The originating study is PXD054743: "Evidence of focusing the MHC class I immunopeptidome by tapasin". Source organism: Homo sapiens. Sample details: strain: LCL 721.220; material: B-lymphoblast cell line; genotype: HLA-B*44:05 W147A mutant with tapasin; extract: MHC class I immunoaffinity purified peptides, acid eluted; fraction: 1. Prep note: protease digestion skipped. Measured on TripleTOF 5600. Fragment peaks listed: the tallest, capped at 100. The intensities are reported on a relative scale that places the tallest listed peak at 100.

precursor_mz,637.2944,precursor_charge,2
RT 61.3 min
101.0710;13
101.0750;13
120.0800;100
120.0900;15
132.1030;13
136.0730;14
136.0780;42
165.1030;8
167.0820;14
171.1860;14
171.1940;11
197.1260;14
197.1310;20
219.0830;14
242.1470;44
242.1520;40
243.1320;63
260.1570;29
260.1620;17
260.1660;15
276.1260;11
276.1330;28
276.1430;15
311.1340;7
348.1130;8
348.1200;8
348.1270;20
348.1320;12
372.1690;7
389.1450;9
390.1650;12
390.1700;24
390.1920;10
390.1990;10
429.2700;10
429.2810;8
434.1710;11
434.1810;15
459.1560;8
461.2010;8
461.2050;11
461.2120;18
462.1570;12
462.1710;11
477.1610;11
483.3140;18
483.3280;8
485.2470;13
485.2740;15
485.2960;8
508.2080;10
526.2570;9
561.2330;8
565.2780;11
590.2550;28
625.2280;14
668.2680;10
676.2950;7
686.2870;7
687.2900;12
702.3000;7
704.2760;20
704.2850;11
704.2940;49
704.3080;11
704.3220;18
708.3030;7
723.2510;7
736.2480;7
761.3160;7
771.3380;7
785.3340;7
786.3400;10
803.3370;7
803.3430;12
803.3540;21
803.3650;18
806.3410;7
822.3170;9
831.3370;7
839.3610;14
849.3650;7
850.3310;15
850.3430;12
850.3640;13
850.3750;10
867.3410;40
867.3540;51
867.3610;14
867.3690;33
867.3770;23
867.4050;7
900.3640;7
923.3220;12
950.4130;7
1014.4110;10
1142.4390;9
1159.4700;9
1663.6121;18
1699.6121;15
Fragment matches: y1+ +L = 132.1030; y2+ +Q = 260.1620; b2+ +LE = 243.1320; b3+ +M[Oxidation] = 390.1700; b4+ +A = 461.2050; b5+ +E = 590.2550; b6+ +N = 704.2940; b7+ +Y = 867.3540; b8+ +F = 1014.4110; y2-H2O+ = 242.1520; y3-NH3+ = 390.1990; y7-NH3+ = 867.3770; b6-H2O+ = 686.2870; b7-CH4SO+ = 803.3540; b7-NH3+ = 850.3310; a6+ = 676.2950; a7+ = 839.3610; internal EM[Oxidation]A = 348.1200; immonium Q = 101.0710; immonium F = 120.0800; immonium Y = 136.0780
Call: LEM[Oxidation]AENYFQL
P(correct): 0.99
Formula: C57H84N12O19S; Calculated mass: 1272.5696 Da; Explained intensity: 36%; Cleavages seen: 8 of 9; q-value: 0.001; Source protein: Protein ecdysoneless homolog (ECD, O95905); Residues: 360-369; Protein's organism: Homo sapiens; Order not fixed by the main ion series: L1-E2